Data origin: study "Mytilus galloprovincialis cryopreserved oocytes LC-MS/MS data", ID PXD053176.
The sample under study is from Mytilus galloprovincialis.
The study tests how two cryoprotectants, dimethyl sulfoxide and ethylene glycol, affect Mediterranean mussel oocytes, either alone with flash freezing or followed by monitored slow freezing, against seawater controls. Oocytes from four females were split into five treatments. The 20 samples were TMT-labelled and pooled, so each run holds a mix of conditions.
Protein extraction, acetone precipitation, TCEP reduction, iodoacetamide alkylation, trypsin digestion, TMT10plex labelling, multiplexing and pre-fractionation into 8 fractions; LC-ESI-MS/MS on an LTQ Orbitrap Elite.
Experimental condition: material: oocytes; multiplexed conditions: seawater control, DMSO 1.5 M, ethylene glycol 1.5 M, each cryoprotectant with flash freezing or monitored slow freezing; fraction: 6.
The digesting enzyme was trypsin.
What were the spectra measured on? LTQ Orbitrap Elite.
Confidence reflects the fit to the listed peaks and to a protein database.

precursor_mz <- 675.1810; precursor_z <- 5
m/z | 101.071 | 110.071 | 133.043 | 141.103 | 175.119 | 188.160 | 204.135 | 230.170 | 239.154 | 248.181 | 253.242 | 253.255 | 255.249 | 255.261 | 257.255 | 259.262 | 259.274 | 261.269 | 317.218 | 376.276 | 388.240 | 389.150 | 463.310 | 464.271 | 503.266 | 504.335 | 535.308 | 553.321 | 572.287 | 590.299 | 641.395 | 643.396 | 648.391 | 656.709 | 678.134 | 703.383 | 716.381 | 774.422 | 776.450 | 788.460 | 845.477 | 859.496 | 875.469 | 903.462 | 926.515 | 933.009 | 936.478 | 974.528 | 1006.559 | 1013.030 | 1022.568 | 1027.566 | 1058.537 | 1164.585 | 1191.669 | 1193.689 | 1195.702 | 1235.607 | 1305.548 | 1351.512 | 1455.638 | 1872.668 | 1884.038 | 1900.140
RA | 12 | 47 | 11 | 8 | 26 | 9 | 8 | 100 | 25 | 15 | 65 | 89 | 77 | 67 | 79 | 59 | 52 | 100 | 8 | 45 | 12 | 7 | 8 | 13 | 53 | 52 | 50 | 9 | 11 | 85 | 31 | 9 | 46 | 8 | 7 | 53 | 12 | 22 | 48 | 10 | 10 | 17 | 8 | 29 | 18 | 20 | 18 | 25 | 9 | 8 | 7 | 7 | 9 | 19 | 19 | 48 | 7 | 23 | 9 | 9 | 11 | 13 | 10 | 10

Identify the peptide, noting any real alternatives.
[TMT6plex]-SADSLAEIEEQEK[TMT6plex]VK[TMT6plex]TPLYHIQR (prob. 99%)

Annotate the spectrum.
101.071 (immonium Q); 110.071 (immonium H); 175.119 (y1); 230.170 (cleaved tag); 388.240 (b2); 503.266 (b3); 535.308 (y4-H2O); 553.321 (y4); 572.287 (b4-H2O); 590.299 (b4); 703.383 (b5); 716.381 (y5); 774.422 (b6); 875.469 (a7); 903.462 (b7); 926.515 (y7); 936.478 (b13-NH3(2+)); 1027.566 (y8)

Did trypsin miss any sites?
2 found, after K13 and K15.

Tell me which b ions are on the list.
b2, b3, b4, b5, b6 and b7.

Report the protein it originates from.
ZP domain-containing protein (MGAL_10B089244, A0A8B6GJD2), residues 313 to 335.

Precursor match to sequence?
The calculated m/z is 675.1814, so the error is -0.6 ppm.